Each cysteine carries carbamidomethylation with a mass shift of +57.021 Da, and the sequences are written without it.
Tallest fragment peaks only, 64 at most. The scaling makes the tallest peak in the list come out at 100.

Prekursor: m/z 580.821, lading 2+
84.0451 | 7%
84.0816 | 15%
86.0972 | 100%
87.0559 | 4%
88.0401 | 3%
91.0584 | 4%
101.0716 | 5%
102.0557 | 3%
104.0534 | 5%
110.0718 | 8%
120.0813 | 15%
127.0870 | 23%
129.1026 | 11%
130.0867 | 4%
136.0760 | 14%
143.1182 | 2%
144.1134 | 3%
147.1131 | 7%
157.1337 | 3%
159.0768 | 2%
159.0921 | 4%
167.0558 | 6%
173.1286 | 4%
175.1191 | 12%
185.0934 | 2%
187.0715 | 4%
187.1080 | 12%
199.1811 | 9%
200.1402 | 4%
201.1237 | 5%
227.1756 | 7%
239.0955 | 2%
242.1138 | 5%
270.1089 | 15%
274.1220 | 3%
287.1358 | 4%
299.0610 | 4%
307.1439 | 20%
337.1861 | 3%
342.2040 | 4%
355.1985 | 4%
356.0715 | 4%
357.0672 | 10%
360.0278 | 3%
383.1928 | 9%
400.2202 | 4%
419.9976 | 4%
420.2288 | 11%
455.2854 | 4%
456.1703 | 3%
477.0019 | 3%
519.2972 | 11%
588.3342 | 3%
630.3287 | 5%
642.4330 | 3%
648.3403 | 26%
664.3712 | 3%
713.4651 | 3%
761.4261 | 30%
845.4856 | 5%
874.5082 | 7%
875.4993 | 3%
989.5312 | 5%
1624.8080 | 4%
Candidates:
1) K[Carbamyl]DILEVICK 90%
Chemical formula: C50H89N13O16S | Matched intensity: 61% | Source protein: Cell division topological specificity factor (minE, A0A270V3M4) | Position in protein: 44-52 | Protein's organism: Enterobacter cloacae | Observed mass: 1159.627 Da | Residues the ladder does not order: none
Peaks accounted for:
y1 147.1131
y2 307.1439
y3 420.2288
y4 519.2972
y5 648.3403
y6 761.4261
y7 874.5082
y8 989.5312
b2 287.1358
b3 400.2202
y1-H2O 129.1026
y1-NH3 130.0867
y5-H2O 630.3287
b2-NH3 270.1089
b3-NH3 383.1928
a1 144.1134
int. IL-CO 199.1811
int. IL 227.1756
int. IC 274.1220
int. DIL 342.2040
int. ILEV 455.2854
imm. E-H2O 84.0451
imm. K-NH3 84.0816
imm. L/I 86.0972
imm. D 88.0401
imm. E 102.0557

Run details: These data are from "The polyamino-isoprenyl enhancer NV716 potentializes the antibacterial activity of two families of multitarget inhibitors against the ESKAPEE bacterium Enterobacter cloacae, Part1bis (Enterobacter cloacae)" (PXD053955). This one is from Enterobacter cloacae. Experimental condition: strain: ATCC 23355; material: cell lysate; extract: streptavidin enrichment of click-labelled proteins. Proteins were proteolysed with trypsin. Instrument = Q Exactive Plus. Multiply charged fragments may be listed at their singly charged m/z, since the data were charge-deconvoluted.